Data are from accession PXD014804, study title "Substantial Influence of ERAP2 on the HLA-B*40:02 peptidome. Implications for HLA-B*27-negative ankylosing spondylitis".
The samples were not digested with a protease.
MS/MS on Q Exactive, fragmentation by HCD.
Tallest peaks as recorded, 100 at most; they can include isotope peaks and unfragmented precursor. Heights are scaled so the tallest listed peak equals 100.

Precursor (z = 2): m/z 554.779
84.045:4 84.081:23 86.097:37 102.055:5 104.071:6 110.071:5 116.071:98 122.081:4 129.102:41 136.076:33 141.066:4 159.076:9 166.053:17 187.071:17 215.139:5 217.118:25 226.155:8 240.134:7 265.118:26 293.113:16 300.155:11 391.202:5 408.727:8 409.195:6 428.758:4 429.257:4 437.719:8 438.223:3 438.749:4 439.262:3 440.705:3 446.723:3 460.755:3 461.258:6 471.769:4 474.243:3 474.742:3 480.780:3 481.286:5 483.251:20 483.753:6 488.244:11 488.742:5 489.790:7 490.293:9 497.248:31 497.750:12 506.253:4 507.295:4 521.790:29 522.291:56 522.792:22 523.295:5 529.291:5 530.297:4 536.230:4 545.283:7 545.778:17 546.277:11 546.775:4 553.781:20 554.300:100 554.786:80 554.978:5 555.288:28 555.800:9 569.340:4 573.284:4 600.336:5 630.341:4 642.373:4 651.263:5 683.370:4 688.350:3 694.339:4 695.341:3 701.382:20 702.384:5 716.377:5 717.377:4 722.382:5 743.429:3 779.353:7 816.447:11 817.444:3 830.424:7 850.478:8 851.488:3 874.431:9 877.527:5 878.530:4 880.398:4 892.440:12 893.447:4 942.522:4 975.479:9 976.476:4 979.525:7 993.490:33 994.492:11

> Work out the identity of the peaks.
116.071 is y1 +P; 217.118 is y2 +T; 688.350 is y6; 816.447 is y7 +K; 408.727 is y7++; 293.113 is b2 +YE; 536.230 is b4 +KD; 651.263 is b5 +D; 779.353 is b6 +K; 892.440 is b7 +L; 446.723 is b7++; 993.490 is b8 +T; 497.248 is b8++; 874.431 is b7-H2O; 437.719 is b7-H2O++; 975.479 is b8-H2O; 488.244 is b8-H2O++; 265.118 is a2; 545.778 is parent-H2O++; 215.139 is int. LT; 84.045 is Imm-E-H2O; 84.081 is Imm-K-NH3; 86.097 is Imm-L/I; 102.055 is Imm-E; 136.076 is Imm-Y; 438.223 is b7-H2O++ iso1; 488.742 is b8-H2O++ iso1; 497.750 is b8++ iso1; 546.277 is parent-H2O++ iso1; 546.775 is parent-H2O++ iso2; 817.444 is y7 iso1; 893.447 is b7 iso1; 976.476 is b8-H2O iso1; 994.492 is b8 iso1

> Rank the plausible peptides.
* YEKDDKLTP - 99%

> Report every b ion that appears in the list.
b2, b4, b5, b6, b7 and b8.

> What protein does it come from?
Ezrin (EZR, P15311), residues 228 to 236.